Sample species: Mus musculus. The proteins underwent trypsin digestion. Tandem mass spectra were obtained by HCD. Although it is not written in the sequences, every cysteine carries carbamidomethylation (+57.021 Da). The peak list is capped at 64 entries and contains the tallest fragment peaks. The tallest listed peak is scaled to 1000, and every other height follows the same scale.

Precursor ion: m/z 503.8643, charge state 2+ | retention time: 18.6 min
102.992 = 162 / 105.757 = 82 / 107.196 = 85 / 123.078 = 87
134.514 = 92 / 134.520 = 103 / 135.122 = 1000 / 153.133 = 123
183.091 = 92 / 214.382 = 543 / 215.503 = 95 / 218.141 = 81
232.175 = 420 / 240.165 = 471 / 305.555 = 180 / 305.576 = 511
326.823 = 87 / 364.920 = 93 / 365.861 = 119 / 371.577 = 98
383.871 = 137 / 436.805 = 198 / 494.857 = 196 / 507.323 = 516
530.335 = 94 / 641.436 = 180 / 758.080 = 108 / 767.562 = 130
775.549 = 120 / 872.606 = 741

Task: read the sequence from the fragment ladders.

Precursor record: m/z 503.8643 | charge 2+ | neutral mass 1005.714 Da.

With water plus a proton (19.018) as the starting point, the y ladder from the C-terminus reads:
y1 153.133: +134.115 = K(+6.02)
y2 240.165: +87.032 = S
y? 507.323: +267.158 = an unassigned stretch
y? 641.436: +134.113 = K(+6.02)
y? 775.549: +134.113 = K(+6.02)
y? 872.606: +97.057 = P
Gap between the last y ion and the whole peptide (MH+): 134.12 = K(+6.02)

Beginning at a proton (1.007), read the b ions from the N-terminus:
b? 232.175: +231.168 = an unassigned stretch
b? 767.562: +535.387 = an unassigned stretch
Whole peptide (MH+, less water) minus the last b ion: 221.15 = an unassigned stretch

Partial sequence: K[Label:13C(6)]PK[Label:13C(6)]K[Label:13C(6)][267.158 Da]SK[Label:13C(6)].

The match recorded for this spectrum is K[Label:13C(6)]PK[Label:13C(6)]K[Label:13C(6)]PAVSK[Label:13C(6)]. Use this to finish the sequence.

PAV weighs 267.158, for the gap of 267.158.
The peptide's calculated mass is 1005.714 Da.

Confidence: near certain
Peak labels:
* 135.122 = y(1)-18
* 153.133 = y(1)
* 232.175 = b(2)
* 240.165 = y(2)
* 436.805 = y(8)^2
* 494.857 = precursor-18^2
* 507.323 = y(5)
* 641.436 = y(6)
* 767.562 = b(7)
* 775.549 = y(7)
* 872.606 = y(8)